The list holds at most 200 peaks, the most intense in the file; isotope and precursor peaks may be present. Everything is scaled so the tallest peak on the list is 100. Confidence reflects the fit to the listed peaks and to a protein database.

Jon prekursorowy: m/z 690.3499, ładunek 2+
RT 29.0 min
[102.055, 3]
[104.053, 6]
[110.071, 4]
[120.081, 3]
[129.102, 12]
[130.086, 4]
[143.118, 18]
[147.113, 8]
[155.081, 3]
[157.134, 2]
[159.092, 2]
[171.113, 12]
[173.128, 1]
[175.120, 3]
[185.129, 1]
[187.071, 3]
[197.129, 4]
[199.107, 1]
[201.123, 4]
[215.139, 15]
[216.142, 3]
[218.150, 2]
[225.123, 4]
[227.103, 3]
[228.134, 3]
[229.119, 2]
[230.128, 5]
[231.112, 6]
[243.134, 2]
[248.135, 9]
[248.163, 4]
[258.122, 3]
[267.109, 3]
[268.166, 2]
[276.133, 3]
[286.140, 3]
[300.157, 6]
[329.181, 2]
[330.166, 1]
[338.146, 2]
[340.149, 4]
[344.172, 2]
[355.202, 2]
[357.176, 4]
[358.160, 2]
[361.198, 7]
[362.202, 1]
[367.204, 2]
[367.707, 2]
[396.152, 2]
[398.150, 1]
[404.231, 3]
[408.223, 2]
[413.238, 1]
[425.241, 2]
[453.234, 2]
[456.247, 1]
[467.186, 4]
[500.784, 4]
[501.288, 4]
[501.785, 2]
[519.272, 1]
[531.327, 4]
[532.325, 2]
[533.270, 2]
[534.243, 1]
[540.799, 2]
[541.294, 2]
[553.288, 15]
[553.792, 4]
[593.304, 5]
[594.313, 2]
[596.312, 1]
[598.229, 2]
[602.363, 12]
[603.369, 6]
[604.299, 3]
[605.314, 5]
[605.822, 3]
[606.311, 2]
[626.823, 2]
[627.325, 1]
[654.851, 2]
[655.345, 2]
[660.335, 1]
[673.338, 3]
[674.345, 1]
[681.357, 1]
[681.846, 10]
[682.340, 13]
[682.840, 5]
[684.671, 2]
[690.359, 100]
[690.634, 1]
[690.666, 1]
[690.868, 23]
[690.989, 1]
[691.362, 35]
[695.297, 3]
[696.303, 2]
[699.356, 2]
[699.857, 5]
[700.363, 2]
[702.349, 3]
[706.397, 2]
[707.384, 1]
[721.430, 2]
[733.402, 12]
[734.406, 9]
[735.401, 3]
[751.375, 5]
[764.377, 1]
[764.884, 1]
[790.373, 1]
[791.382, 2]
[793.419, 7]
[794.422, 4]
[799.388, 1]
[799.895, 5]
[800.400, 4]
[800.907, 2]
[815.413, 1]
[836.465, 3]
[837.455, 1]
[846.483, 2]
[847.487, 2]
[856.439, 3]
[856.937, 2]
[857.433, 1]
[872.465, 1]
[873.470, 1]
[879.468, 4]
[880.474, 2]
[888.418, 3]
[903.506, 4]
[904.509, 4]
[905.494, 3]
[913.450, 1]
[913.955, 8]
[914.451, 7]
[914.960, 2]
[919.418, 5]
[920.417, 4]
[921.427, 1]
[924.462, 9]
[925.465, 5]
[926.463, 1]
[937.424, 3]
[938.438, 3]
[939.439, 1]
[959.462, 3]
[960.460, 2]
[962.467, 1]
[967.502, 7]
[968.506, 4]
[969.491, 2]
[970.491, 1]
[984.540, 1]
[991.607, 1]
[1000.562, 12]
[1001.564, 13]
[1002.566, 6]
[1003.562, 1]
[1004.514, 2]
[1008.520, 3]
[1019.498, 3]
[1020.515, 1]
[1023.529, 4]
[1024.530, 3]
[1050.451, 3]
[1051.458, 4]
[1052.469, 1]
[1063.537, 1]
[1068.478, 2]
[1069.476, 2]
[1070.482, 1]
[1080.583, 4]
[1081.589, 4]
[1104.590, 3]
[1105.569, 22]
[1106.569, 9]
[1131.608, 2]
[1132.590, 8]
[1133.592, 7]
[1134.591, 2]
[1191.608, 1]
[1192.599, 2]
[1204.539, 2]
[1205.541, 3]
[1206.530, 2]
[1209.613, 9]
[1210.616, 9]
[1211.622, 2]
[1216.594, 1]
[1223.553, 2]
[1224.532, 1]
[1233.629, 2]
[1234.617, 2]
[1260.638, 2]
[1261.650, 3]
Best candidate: AVGEVMSIGQNFK (90%)
Elemental formula: C60H98N16O19S
Matched intensity: 15%
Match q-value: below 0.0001
Precursor neutral mass: 1378.685 Da
What each peak is: immonium E (102.06); immonium M (104.05); immonium F (120.08); y1-H2O (129.10); y1-NH3 (130.09); a2 (143.12); y1 (147.11); b2 (171.11); b3 (228.13); int. VGE (286.14); a4 (329.18); b4 (357.18); y3 (408.22); b5 (456.25); y5 (593.30); prec-NH3^2 (681.85); y7 (793.42); y7 M+1 (794.42); y8 (924.46); y8 M+1 (925.47); y8 M+2 (926.46); y9 (1023.53); y9 M+1 (1024.53)
Probably mixed in: ELDIAEHEMPGLMAVREK [z=3] - b2 (243.13); b3 (358.16); y4 (531.33); y5 (602.36); y6 (733.40); y7 (846.48); y8 (903.51); b8 (937.42); y9 (1000.56); y10 (1131.61); y11 (1260.64)

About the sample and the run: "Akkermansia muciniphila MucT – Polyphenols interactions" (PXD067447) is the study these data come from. Species sampled: Akkermansia muciniphila ATCC BAA-835. Conditions of this sample: strain: MucT (ATCC BAA-835); material: cells; medium: basal medium; treatment: vehicle control; time: 12 h. Protein digestion was performed with trypsin. These are HCD spectra acquired on Orbitrap Exploris 480.